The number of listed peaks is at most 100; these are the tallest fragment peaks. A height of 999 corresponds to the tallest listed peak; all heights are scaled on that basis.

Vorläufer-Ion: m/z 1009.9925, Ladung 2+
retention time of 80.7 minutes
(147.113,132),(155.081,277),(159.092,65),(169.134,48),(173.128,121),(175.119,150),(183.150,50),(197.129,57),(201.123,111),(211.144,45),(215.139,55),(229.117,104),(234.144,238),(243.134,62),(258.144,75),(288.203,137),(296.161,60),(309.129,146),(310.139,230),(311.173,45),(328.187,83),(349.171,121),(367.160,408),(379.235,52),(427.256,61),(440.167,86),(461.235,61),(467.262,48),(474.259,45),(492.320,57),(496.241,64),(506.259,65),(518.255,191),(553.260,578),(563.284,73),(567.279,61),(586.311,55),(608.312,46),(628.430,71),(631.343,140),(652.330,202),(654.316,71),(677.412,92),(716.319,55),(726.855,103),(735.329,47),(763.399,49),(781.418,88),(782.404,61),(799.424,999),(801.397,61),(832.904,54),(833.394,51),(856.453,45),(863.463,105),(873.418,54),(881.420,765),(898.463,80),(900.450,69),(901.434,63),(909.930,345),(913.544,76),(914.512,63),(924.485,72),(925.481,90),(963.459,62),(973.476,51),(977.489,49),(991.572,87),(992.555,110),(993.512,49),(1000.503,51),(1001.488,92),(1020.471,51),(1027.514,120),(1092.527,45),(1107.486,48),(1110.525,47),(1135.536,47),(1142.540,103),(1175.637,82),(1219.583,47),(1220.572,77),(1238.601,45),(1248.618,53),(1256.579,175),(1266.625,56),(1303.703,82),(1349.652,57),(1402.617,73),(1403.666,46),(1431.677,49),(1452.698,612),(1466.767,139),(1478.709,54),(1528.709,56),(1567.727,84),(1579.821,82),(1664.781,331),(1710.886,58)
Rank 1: SIGPPDPVNDEVFVGFDSK [99%]
PTMs: none
Chemical formula: C91H135N21O31
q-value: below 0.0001
Species: Nasonia vitripennis
Interpreted peaks: 147.113 = y(1), 155.081 = internal-GP, 169.134 = internal-PV-CO, 173.128 = a(2), 197.129 = internal-PV, 201.123 = b(2), 229.117 = internal-EV, 234.144 = y(2), 258.144 = b(3), 310.139 = internal-PPD, 311.173 = internal-PVN, 349.171 = y(3), 367.160 = internal-GPPD, 496.241 = y(4), 506.259 = internal-PPDPV, 553.260 = y(5), 567.279 = b(6), 652.330 = y(6), 726.855 = y(13) 2+, 763.399 = b(8), 881.420 = y(16) 2+, 898.463 = y(8), 909.930 = y(17) 2+, 1027.514 = y(9), 1142.540 = y(10), 1220.572 = b(12), 1256.579 = y(11), 1452.698 = y(13), 1567.727 = y(14), 1664.781 = y(15)

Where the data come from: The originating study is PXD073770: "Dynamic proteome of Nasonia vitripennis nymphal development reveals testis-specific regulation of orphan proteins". Taxon: Nasonia vitripennis. Digestion enzyme: trypsin. Analysis was carried out on Q Exactive HF.